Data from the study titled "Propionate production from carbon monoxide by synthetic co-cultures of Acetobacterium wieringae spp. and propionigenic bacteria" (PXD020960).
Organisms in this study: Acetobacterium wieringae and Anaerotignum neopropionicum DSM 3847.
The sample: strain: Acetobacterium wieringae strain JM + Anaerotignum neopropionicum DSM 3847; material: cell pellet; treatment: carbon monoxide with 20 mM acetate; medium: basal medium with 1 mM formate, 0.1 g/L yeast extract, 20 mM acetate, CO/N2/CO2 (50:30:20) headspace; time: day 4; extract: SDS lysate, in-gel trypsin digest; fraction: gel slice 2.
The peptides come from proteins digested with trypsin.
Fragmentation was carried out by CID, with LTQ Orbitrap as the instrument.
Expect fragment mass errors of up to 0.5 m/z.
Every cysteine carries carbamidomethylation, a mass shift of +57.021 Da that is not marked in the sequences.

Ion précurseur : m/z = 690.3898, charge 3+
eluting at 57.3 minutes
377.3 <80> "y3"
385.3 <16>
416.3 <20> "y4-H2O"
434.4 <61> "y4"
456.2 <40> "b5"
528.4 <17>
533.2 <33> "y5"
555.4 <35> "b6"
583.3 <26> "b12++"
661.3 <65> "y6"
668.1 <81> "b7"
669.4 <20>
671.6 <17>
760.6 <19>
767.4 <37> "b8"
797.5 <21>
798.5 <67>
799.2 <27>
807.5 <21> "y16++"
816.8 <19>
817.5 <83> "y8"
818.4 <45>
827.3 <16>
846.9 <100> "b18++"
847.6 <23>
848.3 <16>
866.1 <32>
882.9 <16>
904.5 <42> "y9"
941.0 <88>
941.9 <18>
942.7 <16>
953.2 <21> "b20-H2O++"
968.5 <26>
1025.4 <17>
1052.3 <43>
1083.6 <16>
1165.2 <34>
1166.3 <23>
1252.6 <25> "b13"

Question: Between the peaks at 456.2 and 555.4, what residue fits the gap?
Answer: They sit 99.2 apart, and that matches valine (V) (residue mass 99.1).

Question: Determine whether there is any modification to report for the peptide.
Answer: No, there is none to report.

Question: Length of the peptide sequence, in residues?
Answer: Residues: 21.

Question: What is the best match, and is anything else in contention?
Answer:
- VADAVVIVVDALSGVQVGTEK - 0.99

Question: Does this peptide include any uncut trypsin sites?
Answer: Zero.

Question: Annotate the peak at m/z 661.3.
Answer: m/z 661.3: y6, the last 6 residues (QVGTEK), charge 1+.